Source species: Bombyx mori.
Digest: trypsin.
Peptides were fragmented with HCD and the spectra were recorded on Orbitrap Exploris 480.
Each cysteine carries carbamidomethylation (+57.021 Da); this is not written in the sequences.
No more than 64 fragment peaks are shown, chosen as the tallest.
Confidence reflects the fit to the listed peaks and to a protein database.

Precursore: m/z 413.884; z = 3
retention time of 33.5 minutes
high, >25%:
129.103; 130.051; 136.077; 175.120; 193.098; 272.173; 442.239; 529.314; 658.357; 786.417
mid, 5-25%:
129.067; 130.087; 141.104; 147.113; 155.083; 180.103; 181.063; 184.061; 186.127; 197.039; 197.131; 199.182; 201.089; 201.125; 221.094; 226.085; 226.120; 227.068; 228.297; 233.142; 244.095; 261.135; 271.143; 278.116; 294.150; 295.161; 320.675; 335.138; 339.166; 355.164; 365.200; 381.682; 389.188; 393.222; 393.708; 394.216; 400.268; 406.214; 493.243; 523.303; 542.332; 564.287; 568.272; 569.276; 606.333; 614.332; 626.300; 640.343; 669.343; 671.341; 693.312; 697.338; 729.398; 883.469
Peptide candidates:
1. QDLPGAEEKPR | 0.99
Mods: none; Molecular formula: C52H86N16O19; Calculated mass: 1238.6255 Da; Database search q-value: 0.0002; Protein match: 97 kDa heat shock protein (101745384, A0A8R2C6R9); Protein's organism: Bombyx mori
Annotated peaks: 442.239 is y8^2; 786.417 is y7; 272.173 is y2; 658.357 is y5; 529.314 is y4; 175.120 is y1; 400.268 is y3; 339.166 is b3-H2O; 226.085 is b2-H2O; 493.243 is b5-H2O; 729.398 is y6; 393.708 is y7^2; 226.120 is int PGA; 244.095 is b2; 227.068 is b2-NH3; 564.287 is b6-H2O; 355.164 is int PGAE; 883.469 is y8; 640.343 is y5-H2O; 320.675 is y5-H2O^2; 295.161 is y8^3; 365.200 is y6^2